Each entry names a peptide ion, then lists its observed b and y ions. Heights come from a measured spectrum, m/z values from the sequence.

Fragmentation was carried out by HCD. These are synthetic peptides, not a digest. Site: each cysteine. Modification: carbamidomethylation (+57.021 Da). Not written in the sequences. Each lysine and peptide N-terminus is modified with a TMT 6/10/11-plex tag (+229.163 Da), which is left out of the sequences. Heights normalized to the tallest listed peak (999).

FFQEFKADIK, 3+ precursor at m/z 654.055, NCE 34
376.28 230 y1+
377.24 320 b1+
489.36 839 y2+
516.84 130 y5++
524.31 130 b2+
590.38 450 y6++
604.39 130 y3+
643.37 370 b6++
652.37 110 b3+
675.42 190 y4+
678.89 140 b7++
718.93 150 y8++
736.40 999 b8++
781.41 170 b4+
792.46 360 y9++
928.48 30 b5+

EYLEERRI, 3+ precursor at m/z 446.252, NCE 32
132.10 10 y1+
222.66 300 y3++
287.18 999 y4++
351.70 30 y5++
359.21 290 b1+
444.30 30 y3+
489.77 140 y7++
522.28 689 b2+
525.28 60 b6++
635.36 260 b3+
764.40 370 b4+
893.45 70 b5+

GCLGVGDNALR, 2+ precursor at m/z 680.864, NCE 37
175.12 692 y1+
287.19 141 b1+
288.20 64 y2+
359.24 64 y3+
447.22 307 b2+
473.28 999 y4+
537.77 38 y10++
560.31 192 b3+
588.31 38 y5+
617.33 487 b4+
645.33 102 y6+
716.40 320 b5+
744.40 38 y7+
773.42 102 b6+
801.42 192 y8+
888.44 500 b7+
914.51 102 y9+
1002.49 205 b8+
1073.52 179 b9+
1074.54 115 y10+
1186.61 102 b10+

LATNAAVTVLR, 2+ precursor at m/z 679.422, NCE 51
175.12 909 y1+
288.20 120 y2+
343.25 519 b1+
365.23 30 y7++
387.27 60 y3+
414.29 390 b2+
488.32 60 y4+
515.34 280 b3+
629.38 999 b4+
658.42 30 y6+
700.42 719 b5+
729.46 30 y7+
771.46 400 b6+
843.50 30 y8+
870.52 50 b7+
944.55 10 y9+
971.57 20 b8+
1015.59 30 y10+

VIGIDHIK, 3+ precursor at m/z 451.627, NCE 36
313.71 190 y3++
329.24 250 b1+
371.23 40 y4++
376.28 999 y1+
432.76 180 b6++
442.32 160 b2+
456.28 30 y6++
489.36 759 y2+
499.34 500 b3+
512.82 40 y7++
612.43 150 b4+
626.42 110 y3+
727.46 919 b5+
741.45 60 y4+
864.51 40 b6+
911.55 20 y6+

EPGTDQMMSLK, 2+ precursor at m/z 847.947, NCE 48
359.21 999 b1+
376.28 509 y1+
456.27 60 b2+
489.36 140 y2+
513.29 70 b3+
576.39 200 y3+
614.33 30 b4+
707.43 100 y4+
729.36 230 b5+
838.47 40 y5+
857.42 90 b6+
966.53 20 y6+
988.46 30 b7+

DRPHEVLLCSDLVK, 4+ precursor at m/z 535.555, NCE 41
345.20 40 b1+
368.21 30 b4++
376.28 899 y1+
432.73 290 b5++
475.34 639 y2+
482.26 529 b6++
501.30 30 b2+
538.81 999 b7++
588.43 130 y3+
595.35 460 b8++
675.36 50 b9++
703.46 40 y4+
776.39 450 b11++
790.49 30 y5+
864.45 30 b5+
963.52 10 b6+
1076.60 40 b7+
1189.69 10 b8+

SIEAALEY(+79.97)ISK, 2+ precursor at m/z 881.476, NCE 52
317.20 999 b1+
376.28 180 y1+
430.29 300 b2+
463.31 150 y2+
559.33 779 b3+
576.39 30 y3+
630.37 450 b4+
701.40 300 b5+
814.49 70 b6+
943.53 40 b7+

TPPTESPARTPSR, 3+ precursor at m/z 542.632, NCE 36
175.12 322 y1+
331.22 483 b1+
359.20 97 y3+
392.72 64 y7++
428.27 32 b2+
436.24 854 y8++
460.25 97 y4+
500.76 16 y9++
551.29 16 y10++
583.82 48 b9++
599.81 145 y11++
626.37 113 b4+
634.35 32 b10++
648.34 999 y12++
726.39 193 b12++
784.44 32 y7+
842.45 81 b6+
871.47 16 y8+
1198.62 16 y11+

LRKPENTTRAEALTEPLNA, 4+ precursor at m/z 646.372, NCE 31
204.10 150 y2+
414.23 30 y4+
428.81 10 b3++
541.86 20 b5++
585.68 30 b11+++
609.36 30 b12+++
647.05 100 b13+++
680.74 160 b14+++
723.75 999 b15+++
756.10 290 b16+++
793.80 70 b17+++
970.08 10 b13++
1020.60 10 b14++
1085.12 60 b15++

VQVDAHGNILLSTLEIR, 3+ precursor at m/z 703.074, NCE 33
175.12 240 y1+
288.20 310 y2+
329.24 110 b1+
417.25 70 y3+
440.25 310 b6++
457.30 150 b2+
468.76 470 b7++
525.78 919 b8++
530.33 40 y4+
556.37 70 b3+
582.32 330 b9++
631.38 80 y5+
638.86 110 b10++
671.39 999 b4+
683.40 40 y12++
695.41 30 b11++
718.41 380 y6+
718.91 10 y13++
742.43 759 b5+
789.45 10 b13++
831.49 500 y7+
879.49 60 b6+
910.51 10 b15++
936.51 10 b7+
944.58 559 y8+
967.05 30 b16++
1050.55 10 b8+
1057.66 160 y9+
1171.70 140 y10+
1228.73 320 y11+
1365.78 20 y12+
1436.82 10 y13+

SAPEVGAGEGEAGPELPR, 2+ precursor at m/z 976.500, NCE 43
175.12 210 y1+
272.17 340 y2+
317.20 999 b1+
385.26 300 y3+
388.24 539 b2+
485.29 30 b3+
611.35 80 y5+
614.33 350 b4+
668.37 100 y6+
713.40 100 b5+
739.41 210 y7+
770.42 100 b6+
841.46 60 b7+
868.45 20 y8+
898.48 30 b8+
925.47 150 y9+
1027.53 30 b9+
1054.52 20 y10+
1084.55 20 b10+
1111.54 50 y11+
1182.57 30 y12+
1213.59 40 b11+
1239.60 100 y13+
1284.63 20 b12+
1338.66 70 y14+
1341.65 20 b13+
1467.71 20 y15+
1564.76 80 y16+
1635.80 10 y17+